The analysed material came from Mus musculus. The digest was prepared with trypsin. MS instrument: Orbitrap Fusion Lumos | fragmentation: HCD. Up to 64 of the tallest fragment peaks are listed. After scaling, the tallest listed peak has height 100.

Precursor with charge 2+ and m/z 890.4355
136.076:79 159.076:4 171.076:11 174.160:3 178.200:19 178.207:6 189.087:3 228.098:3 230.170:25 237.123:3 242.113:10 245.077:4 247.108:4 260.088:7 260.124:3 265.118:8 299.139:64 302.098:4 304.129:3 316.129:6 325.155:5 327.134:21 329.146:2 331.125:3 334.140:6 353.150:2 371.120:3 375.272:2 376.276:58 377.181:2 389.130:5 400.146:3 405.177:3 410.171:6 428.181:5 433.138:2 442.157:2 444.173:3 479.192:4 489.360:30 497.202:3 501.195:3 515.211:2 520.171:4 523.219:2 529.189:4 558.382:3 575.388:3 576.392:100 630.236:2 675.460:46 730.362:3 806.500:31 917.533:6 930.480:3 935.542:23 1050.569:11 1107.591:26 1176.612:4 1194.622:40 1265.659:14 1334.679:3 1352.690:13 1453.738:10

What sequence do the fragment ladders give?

The precursor has m/z 890.4355 and charge 2+, which gives a neutral mass of 1778.856 Da.

Starting from water plus a proton (19.018), the y series reads from the C-terminus:
y1 376.276: +357.258 = K(+229.16)
y2 489.360: +113.084 = L/I
y3 576.392: +87.032 = S
y4 675.460: +99.068 = V
y5 806.500: +131.040 = M
y6 935.542: +129.042 = E
y7 1050.569: +115.027 = D
y8 1107.591: +57.022 = G
y9 1194.622: +87.031 = S
y10 1265.659: +71.037 = A
y11 1352.690: +87.031 = S
y12 1453.738: +101.048 = T
The gap from the last y ion to the whole peptide (MH+) is 326.13, which corresponds to tentatively Y + Y

b ions: N-terminus first, starting mass one proton (1.007):
b2 327.134: +326.127 = tentatively Y + Y
b3 428.181: +101.047 = T
b4 515.211: +87.030 = S

Putting the steps together: <326.127>TSASGDEMVSLK[TMT6plex]. This is not a full sequence. L stands for leucine or isoleucine, which have the same mass.

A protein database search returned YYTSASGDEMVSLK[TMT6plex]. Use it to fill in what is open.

Gap 326.127 -> YY (326.127)
The whole peptide comes to 1778.860 Da, against 1778.856 measured.

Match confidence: confident
Peak labels: imm(Y) at 136.076, int. SA at 159.076, int. TS-H2O at 171.076, int. TS at 189.087, cleaved tag at 230.170, int. YT-CO at 237.123, int. TSA-H2O at 242.113, int. DE at 245.077, int. YT-H2O at 247.108, int. SGD at 260.088, int. TSA at 260.124, int. YT at 265.118, a2+ at 299.139, int. GDE at 302.098, b2+ at 327.134, int. ASGD at 331.125, y1+ at 376.276, int. SGDE at 389.130, b3-H2O+ at 410.171, b3+ at 428.181, int. GDEM at 433.138, y2+ at 489.360, b4-H2O+ at 497.202, b4+ at 515.211, y3-H2O+ at 558.382, y3+ at 576.392, y4+ at 675.460, y5+ at 806.500, y6-H2O+ at 917.533, y6+ at 935.542, y7+ at 1050.569, y8+ at 1107.591, y9-H2O+ at 1176.612, y9+ at 1194.622, y10+ at 1265.659, y11-H2O+ at 1334.679, y11+ at 1352.690, y12+ at 1453.738